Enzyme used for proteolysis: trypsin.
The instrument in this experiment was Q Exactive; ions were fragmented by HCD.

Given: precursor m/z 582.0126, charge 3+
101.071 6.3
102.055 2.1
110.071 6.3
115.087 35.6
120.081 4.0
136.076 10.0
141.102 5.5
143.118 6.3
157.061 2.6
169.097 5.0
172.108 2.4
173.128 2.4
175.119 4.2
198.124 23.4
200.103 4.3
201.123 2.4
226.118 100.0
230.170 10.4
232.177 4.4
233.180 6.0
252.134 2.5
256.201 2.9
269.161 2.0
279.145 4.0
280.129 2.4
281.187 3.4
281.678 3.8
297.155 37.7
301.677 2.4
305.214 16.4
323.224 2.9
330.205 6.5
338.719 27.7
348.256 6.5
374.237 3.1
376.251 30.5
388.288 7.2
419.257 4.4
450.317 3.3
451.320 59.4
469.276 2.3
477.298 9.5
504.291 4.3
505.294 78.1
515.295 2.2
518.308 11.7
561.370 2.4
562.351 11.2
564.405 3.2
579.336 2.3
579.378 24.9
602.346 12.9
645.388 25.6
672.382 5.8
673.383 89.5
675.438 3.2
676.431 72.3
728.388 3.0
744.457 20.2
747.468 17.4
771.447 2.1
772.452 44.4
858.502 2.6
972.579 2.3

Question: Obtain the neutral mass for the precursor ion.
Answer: From (m/z − 1.00728) × 3 we get 1743.016 Da.

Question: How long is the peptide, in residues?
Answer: A total of 11 residues.

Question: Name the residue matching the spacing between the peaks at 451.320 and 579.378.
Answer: Gap of 128.058 observed, consistent with residue mass 128.059 for glutamine (Q).

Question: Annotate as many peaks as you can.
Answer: 101.07: imm(Q), 102.06: imm(E), 141.10: internal PA-CO, 169.10: internal PA, 172.11: internal QA-CO, 198.12: internal PQ-CO, 200.10: internal QA, 226.12: internal PQ, 281.68: y2-NH3^2, 297.16: internal PQA, 305.21: whole tag, 330.21: y3-NH3^2, 338.72: y3^2, 348.26: a1, 374.24: y4^2, 376.25: b1, 451.32: y1, 477.30: a2, 505.29: b2, 561.37: y2-H2O, 562.35: y2-NH3, 579.38: y2, 602.35: b3, 645.39: a4, 673.38: b4, 676.43: y3, 744.46: a5, 747.47: y4, 772.45: b5, 858.50: y5-NH3, 972.58: y6

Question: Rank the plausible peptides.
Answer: [TMTpro]-AEPAVPQAPQK[TMTpro]
Estimated probability: 0.99

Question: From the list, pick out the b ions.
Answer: b1, b2, b3, b4 and b5.

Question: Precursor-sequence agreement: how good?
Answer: Theory gives m/z 582.0131; the error is then -0.9 ppm.

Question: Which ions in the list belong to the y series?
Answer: y1, y2, y3, y4 and y6.

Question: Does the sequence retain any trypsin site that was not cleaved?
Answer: Count: 0.